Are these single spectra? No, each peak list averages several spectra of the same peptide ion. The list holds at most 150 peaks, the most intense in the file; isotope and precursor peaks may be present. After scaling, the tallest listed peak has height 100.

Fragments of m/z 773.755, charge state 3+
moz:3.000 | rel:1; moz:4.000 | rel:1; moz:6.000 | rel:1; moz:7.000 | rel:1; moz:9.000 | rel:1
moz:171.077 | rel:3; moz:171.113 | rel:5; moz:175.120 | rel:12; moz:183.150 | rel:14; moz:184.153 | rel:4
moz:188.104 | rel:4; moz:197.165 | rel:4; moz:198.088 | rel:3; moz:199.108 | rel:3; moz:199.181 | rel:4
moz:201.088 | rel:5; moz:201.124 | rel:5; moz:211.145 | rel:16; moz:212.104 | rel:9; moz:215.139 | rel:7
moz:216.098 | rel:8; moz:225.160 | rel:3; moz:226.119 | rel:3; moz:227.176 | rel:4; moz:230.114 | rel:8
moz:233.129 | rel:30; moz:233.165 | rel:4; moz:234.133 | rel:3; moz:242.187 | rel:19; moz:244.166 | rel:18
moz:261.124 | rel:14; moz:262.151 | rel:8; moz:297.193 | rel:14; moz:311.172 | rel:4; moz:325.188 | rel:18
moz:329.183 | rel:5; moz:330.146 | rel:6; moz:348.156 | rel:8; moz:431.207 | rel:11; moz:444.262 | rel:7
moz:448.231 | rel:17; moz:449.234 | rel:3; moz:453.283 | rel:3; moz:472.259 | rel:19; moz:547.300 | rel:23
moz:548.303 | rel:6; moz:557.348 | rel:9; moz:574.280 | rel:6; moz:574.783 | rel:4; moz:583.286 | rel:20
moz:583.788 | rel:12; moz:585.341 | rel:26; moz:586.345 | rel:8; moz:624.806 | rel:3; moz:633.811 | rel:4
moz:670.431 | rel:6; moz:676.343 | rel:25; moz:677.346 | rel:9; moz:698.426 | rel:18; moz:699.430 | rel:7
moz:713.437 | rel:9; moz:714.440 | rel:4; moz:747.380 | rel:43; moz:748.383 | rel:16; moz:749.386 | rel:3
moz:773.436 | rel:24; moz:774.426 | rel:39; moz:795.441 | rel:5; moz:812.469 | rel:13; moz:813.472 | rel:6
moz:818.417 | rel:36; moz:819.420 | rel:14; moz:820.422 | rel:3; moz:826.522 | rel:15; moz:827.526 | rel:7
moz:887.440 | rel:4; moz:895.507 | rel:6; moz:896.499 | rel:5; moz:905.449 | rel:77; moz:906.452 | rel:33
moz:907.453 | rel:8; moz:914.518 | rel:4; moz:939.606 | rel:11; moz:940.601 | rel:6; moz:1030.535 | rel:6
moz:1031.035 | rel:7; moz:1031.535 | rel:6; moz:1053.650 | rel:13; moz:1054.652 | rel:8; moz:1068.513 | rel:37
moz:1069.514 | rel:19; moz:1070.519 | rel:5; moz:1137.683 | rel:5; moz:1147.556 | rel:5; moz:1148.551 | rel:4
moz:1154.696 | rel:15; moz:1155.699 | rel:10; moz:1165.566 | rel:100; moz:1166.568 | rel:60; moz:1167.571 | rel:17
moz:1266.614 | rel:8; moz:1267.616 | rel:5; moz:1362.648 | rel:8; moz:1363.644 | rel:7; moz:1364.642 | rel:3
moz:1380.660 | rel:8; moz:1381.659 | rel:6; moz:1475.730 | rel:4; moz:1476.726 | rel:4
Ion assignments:
y1 +R	175.120
y2 +S	262.151
y3 +W	448.231
y4 +V	547.300
y5 +E	676.343
y6 +A	747.380
y7 +A	818.417
y8 +S	905.449
y9 +Y	1068.513
y10 +P	1165.566
y10++	583.286
y11 +T	1266.614
y11++	633.811
y12 +N	1380.660
b2 +LK	242.187
b5 +PGG	453.283
b7 +IF	713.437
b8 +L	826.522
b9 +L	939.606
b10 +N	1053.650
b11 +T	1154.696
y3-NH3	431.207
y8-H2O	887.440
y10-H2O	1147.556
y10-H2O++	574.280
y11-H2O++	624.806
y12-H2O	1362.648
y13-H2O	1475.730
y13-NH3	1476.726
y19-H2O++	1030.535
b2-NH3	225.160
internal GI	171.113
internal NT-CO	188.104
internal NT-H2O	198.088
internal TP	199.108
internal LL-CO	199.181
internal AE	201.088
internal PGG	212.104
internal NT	216.098
internal LL	227.176
internal SAA	230.114
internal PY-CO	233.129
internal PY	261.124
internal LNT-H2O	311.172
internal PGGI	325.188
internal LNT	329.183
internal PYS-H2O	330.146
internal PYS	348.156
internal PGGIF	472.259
internal PGGIFL	585.341
internal PY-CO isotope	234.133
y3 isotope	449.234
y4 isotope	548.303
y10-H2O++ isotope	574.783
y10++ isotope	583.788
internal PGGIFL isotope	586.345
y5 isotope	677.346
b7 isotope	714.440
y6 isotope	748.383
y6 2nd isotope	749.386
y7 isotope	819.420
y7 2nd isotope	820.422
b8 isotope	827.526
y8 isotope	906.452
y8 2nd isotope	907.453
b9 isotope	940.601
y19-H2O++ isotope	1031.035
y19-H2O++ 2nd isotope	1031.535
b10 isotope	1054.652
y9 isotope	1069.514
y9 2nd isotope	1070.519
y10-H2O isotope	1148.551
b11 isotope	1155.699
y10 isotope	1166.568
y10 2nd isotope	1167.571
y11 isotope	1267.616
y12-H2O isotope	1363.644
y12-H2O 2nd isotope	1364.642
y12 isotope	1381.659
Proposed peptide: LKPGGIFLLNTPYSAAEVWSR (99%)
Mods: none; Formula: C109H167N27O29; Bonds covered: 16 of 20; Residues the ladder does not order: L1-K2, P3-G5, I6-F7

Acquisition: Sample species: Escherichia coli. MS/MS fragmentation: HCD.